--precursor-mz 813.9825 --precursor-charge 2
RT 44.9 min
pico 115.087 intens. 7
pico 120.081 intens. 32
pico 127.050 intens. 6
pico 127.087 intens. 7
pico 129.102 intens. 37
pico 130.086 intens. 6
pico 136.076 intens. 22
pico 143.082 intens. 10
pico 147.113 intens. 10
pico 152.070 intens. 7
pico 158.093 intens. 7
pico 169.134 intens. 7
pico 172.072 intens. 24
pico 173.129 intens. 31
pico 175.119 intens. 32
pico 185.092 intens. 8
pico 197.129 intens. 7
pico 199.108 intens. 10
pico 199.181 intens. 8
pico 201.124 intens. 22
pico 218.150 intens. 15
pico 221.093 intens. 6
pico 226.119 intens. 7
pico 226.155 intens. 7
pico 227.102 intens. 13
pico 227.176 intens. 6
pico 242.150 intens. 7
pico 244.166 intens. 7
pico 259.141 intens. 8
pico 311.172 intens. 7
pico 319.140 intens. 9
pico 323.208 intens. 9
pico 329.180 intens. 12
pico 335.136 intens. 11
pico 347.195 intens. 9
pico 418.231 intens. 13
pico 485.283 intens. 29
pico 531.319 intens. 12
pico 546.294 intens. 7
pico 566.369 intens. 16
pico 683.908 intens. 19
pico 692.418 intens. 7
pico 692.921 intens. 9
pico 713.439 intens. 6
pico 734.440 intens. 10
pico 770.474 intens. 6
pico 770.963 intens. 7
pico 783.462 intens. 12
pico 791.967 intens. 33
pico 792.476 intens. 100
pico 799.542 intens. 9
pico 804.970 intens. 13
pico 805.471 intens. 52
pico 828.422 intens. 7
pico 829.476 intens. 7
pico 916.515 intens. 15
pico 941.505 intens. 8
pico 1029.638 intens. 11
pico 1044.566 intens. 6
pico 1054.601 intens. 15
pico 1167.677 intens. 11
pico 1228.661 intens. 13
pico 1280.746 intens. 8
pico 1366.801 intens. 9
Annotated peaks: y1 (175.119), y7 (799.542), y9 (1029.638), y12^2 (692.418), b1 (143.082), b7 (828.422), b8 (941.505), b9 (1054.601), b10 (1167.677), b11 (1280.746), y1-NH3 (158.093), y2-NH3 (259.141), y12-NH3 (1366.801), y12-NH3^2 (683.908), y13-NH3^2 (734.440), b2-H2O (226.119), a1 (115.087), precursor-H2O^2 (804.970), precursor-NH3^2 (805.471), y12^2+i (692.921)
Putative peptide: [Carbamyl]-VTPTRTEIIILATR
How sure: 75%
Close rivals: -
Neutral mass: 1625.950 Da

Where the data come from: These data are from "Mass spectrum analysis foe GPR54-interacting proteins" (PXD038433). The sample was taken from Mus musculus. Sample details: strain: RAW264.7; material: macrophage cell line whole-cell lysate; time: 20 minutes; extract: anti-Gpr54 immunoprecipitation, on-bead tryptic digest. Digestion of the proteins employed trypsin. MS/MS on Q Exactive, fragmentation by HCD.